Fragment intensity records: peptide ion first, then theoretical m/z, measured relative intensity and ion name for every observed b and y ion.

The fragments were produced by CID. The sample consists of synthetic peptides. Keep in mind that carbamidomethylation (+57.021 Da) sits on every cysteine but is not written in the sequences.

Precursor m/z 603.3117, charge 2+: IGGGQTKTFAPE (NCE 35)
245.11	56.0% (y2)
316.15	6.0% (y3)
413.21	4.0% (b5)
514.26	1.0% (b6)
518.26	2.0% (y10++)
529.79	4.0% (b11++)
546.77	2.0% (y11++)
564.27	1.0% (y5)
642.36	2.0% (b7)
692.36	4.0% (y6)
743.40	2.0% (b8)
793.41	6.0% (y7)
890.47	11.0% (b9)
961.51	100.0% (b10)
1035.51	1.0% (y10)

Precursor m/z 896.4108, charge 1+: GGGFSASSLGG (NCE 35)
406.17	1.4% (b5)
420.21	4.2% (y5)
477.21	6.9% (b6)
491.25	4.2% (y6)
564.24	11.1% (b7)
578.28	5.6% (y7)
651.27	18.1% (b8)
725.35	5.6% (y8)
764.36	100.0% (b9)
782.37	5.6% (y9)
821.38	38.9% (b10)
839.39	5.6% (y10)

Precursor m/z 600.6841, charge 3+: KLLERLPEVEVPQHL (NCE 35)
199.11	3.0% (y3++)
242.19	3.0% (b2)
242.66	1.0% (b4++)
247.64	2.0% (y4++)
269.16	11.0% (y2)
397.22	1.0% (y3)
484.31	3.0% (b4)
490.30	8.0% (b8++)
494.27	26.0% (y4)
524.28	4.0% (y9++)
539.83	10.0% (b9++)
580.82	1.0% (y10++)
593.34	10.0% (y5)
604.36	3.0% (b10++)
640.41	7.0% (b5)
653.89	22.0% (b11++)
658.87	5.0% (y11++)
702.42	5.0% (b12++)
722.38	6.0% (y6)
723.39	16.0% (y12++)
753.50	3.0% (b6)
766.45	69.0% (b13++)
779.93	77.0% (y13++)
821.45	6.0% (y7)
834.98	6.0% (b14++)
836.48	100.0% (y14++)
950.49	1.0% (y8)
979.59	2.0% (b8)
1047.55	2.0% (y9)
1160.63	1.0% (y10)
1306.77	2.0% (b11)
1403.83	1.0% (b12)

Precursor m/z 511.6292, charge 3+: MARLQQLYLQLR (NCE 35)
175.12	4.0% (y1)
265.18	5.0% (y4++)
288.20	9.0% (y2)
300.67	4.0% (b5++)
346.71	19.0% (y5++)
359.19	2.0% (b3)
364.70	24.0% (b6++)
403.25	6.0% (y6++)
416.26	38.0% (y3)
421.24	67.0% (b7++)
467.28	4.0% (y7++)
472.27	3.0% (b4)
502.77	65.0% (b8++)
529.35	78.0% (y4)
531.31	3.0% (y8++)
559.31	21.0% (b9++)
587.85	1.0% (y9++)
600.33	10.0% (b5)
623.34	8.0% (b10++)
665.90	9.0% (y10++)
679.88	4.0% (b11++)
692.41	100.0% (y5)
701.42	18.0% (y11++)
728.39	16.0% (b6)
805.49	13.0% (y6)
841.47	14.0% (b7)
933.55	3.0% (y7)
1004.53	4.0% (b8)

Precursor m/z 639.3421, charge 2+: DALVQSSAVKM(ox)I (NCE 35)
187.07	2.0% (b2)
279.14	24.0% (y2)
300.16	22.0% (b3)
399.22	22.0% (b4)
407.23	78.0% (y3)
440.23	1.0% (y8++)
489.77	9.0% (y9++)
500.28	6.0% (b10++)
506.30	17.0% (y4)
527.28	8.0% (b5)
546.31	18.0% (y10++)
573.79	100.0% (b11++)
577.34	11.0% (y5)
581.83	2.0% (y11++)
614.31	10.0% (b6)
664.37	13.0% (y6)
701.35	4.0% (b7)
751.40	26.0% (y7)
772.38	15.0% (b8)
871.45	84.0% (b9)
879.46	42.0% (y8)
978.53	21.0% (y9)
999.55	31.0% (b10)
1091.61	3.0% (y10)
1146.58	12.0% (b11)

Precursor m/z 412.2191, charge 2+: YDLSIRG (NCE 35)
232.14	4.0% (y2)
273.17	2.0% (y5++)
279.10	66.0% (b2)
345.22	20.0% (y3)
374.70	7.0% (b6++)
392.18	16.0% (b3)
432.26	49.0% (y4)
479.21	5.0% (b4)
545.34	100.0% (y5)
660.37	13.0% (y6)

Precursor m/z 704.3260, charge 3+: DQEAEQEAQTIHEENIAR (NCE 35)
244.09	9.0% (b2)
373.14	8.0% (b3)
434.72	4.0% (y7++)
444.17	5.0% (b4)
491.26	2.0% (y8++)
541.78	8.0% (y9++)
573.22	4.0% (b5)
602.33	2.0% (y5)
605.81	6.0% (y10++)
641.33	16.0% (y11++)
690.80	1.0% (b12++)
731.37	2.0% (y6)
769.88	25.0% (y13++)
830.32	3.0% (b7)
834.40	45.0% (y14++)
868.43	4.0% (y7)
869.92	70.0% (y15++)
901.35	2.0% (b8)
933.41	1.0% (b16++)
934.44	100.0% (y16++)
981.51	1.0% (y8)
1029.41	2.0% (b9)

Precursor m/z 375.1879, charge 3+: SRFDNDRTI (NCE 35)
132.10	22.5% (y1)
233.15	20.0% (y2)
244.14	25.0% (b2)
252.64	7.5% (y4++)
253.62	17.5% (b4++)
309.66	25.0% (y5++)
310.64	37.5% (b5++)
367.18	7.5% (y6++)
368.16	35.0% (b6++)
389.25	52.5% (y3)
391.21	5.0% (b3)
440.71	20.0% (y7++)
446.21	25.0% (b7++)
496.73	100.0% (b8++)
504.28	57.5% (y4)
506.24	30.0% (b4)
618.32	7.5% (y5)
620.28	5.0% (b5)

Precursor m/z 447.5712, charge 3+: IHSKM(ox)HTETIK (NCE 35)
147.11	3.0% (y1)
233.64	9.0% (b4++)
251.15	25.0% (b2)
338.18	2.0% (b3)
361.24	3.0% (y3)
364.70	2.0% (y6++)
375.69	25.0% (b6++)
426.21	100.0% (b7++)
438.22	11.0% (y7++)
466.28	2.0% (b4)
490.29	5.0% (y4)
502.27	2.0% (y8++)
541.26	5.0% (b9++)
545.78	91.0% (y9++)
591.33	4.0% (y5)
597.80	17.0% (b10++)
613.31	2.0% (b5)
614.31	17.0% (y10++)
728.39	2.0% (y6)
875.43	2.0% (y7)

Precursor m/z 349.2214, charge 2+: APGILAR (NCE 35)
169.10	11.0% (b2)
175.12	6.0% (y1)
226.12	3.0% (b3)
246.16	5.0% (y2)
265.18	1.0% (y5++)
313.70	100.0% (y6++)
339.20	12.0% (b4)
359.24	26.0% (y3)
452.29	3.0% (b5)
472.32	4.0% (y4)
529.35	39.0% (y5)
626.40	2.0% (y6)

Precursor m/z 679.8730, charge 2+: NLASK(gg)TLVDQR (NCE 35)
228.13	13.0% (b2)
299.17	18.0% (b3)
303.18	100.0% (y2)
386.20	4.0% (b4)
418.20	63.0% (y3)
487.27	3.0% (y7++)
517.27	46.0% (y4)
530.79	16.0% (y8++)
566.31	82.0% (y9++)
592.82	3.0% (b10++)
622.85	47.0% (y10++)
628.34	17.0% (b5)
630.36	27.0% (y5)
729.39	11.0% (b6)
731.40	54.0% (y6)
842.47	24.0% (b7)
941.54	56.0% (b8)
973.54	18.0% (y7)
1056.57	53.0% (b9)
1060.57	48.0% (y8)
1131.61	26.0% (y9)
1184.63	11.0% (b10)

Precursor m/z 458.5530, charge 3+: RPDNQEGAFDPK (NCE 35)
147.11	2.0% (y1)
185.10	1.0% (b3++)
242.12	2.0% (b4++)
244.17	39.0% (y2)
254.16	8.0% (b2)
289.15	3.0% (y5++)
306.15	17.0% (b5++)
317.66	10.0% (y6++)
359.19	8.0% (y3)
369.19	4.0% (b3)
370.67	100.0% (b6++)
382.18	6.0% (y7++)
399.18	18.0% (b7++)
434.70	26.0% (b8++)
446.21	5.0% (y8++)
483.23	6.0% (b4)
503.24	2.0% (y9++)
506.26	32.0% (y4)
508.23	8.0% (b9++)
560.75	3.0% (y10++)
565.75	68.0% (b10++)
577.30	11.0% (y5)
611.29	12.0% (b5)
614.27	6.0% (b11++)
634.32	78.0% (y6)
740.33	5.0% (b6)
763.36	10.0% (y7)
797.35	2.0% (b7)
868.39	2.0% (b8)